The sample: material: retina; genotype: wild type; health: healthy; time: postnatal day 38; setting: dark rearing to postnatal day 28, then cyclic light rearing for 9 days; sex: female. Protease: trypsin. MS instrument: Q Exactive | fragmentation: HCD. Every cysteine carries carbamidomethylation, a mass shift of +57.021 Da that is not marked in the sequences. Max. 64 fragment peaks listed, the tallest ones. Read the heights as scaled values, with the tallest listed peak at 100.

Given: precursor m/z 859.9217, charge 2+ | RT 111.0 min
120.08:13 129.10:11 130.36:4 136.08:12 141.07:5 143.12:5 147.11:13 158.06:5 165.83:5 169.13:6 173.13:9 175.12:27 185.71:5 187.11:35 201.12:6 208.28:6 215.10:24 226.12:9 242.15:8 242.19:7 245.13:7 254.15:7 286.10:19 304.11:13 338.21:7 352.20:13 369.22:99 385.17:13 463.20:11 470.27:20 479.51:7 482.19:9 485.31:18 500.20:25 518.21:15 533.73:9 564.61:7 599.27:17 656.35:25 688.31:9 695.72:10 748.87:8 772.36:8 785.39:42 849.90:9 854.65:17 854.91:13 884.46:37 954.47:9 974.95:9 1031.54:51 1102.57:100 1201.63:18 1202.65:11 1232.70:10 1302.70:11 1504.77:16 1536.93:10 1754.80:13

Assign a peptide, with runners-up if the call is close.
DVSDTVAFVEWTPPR
Confidence: 0.99

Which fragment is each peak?
120.08,imm(F)
173.13,int(TV-CO)
175.12,y1+
187.11,a2+
201.12,int(TV)
215.10,b2+
286.10,int(SDT-H2O)
304.11,int(SDT)
352.20,y3-NH3+
369.22,y3+
470.27,y4+
500.20,b5-H2O+
518.21,b5+
599.27,b6-H2O+
656.35,y5+
688.31,b7+
785.39,y6+
884.46,y7+
1031.54,y8+
1102.57,y9+
1201.63,y10+
1302.70,y11+